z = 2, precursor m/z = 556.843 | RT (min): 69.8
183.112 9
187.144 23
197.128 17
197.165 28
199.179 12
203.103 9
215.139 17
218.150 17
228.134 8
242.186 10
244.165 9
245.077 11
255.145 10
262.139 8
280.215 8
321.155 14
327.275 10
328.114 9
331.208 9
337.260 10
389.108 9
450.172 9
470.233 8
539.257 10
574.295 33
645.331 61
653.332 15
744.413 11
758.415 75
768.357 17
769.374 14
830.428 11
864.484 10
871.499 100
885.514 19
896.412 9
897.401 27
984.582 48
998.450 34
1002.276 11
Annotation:
y5: 574.295
y6 +A: 645.331
y7 +L: 758.415
y8 +I: 871.499
y9 +L: 984.582
b2 +KL: 242.186
y2-NH3: 255.145
y4-NH3: 470.233
b3-H2O: 337.260
a3: 327.275
Suggested sequence: KLILASQSPR
Certainty: 0.99
Modified residues: none
Formula: C49H89N15O14
Theoretical neutral mass: 1111.6713 Da
Matched intensity: 47%
From protein: dTTP/UTP pyrophosphatase (maf, Q8KDS1)
Residues: 6-15
Protein's organism: Chlorobaculum tepidum

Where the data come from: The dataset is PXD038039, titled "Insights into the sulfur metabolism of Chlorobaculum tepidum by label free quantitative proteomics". organism=Chlorobaculum tepidum TLS. Experimental condition: material: whole cell lysate; time: 40 hours post incubation. Proteins were proteolysed with trypsin. The spectra were recorded with HCD fragmentation.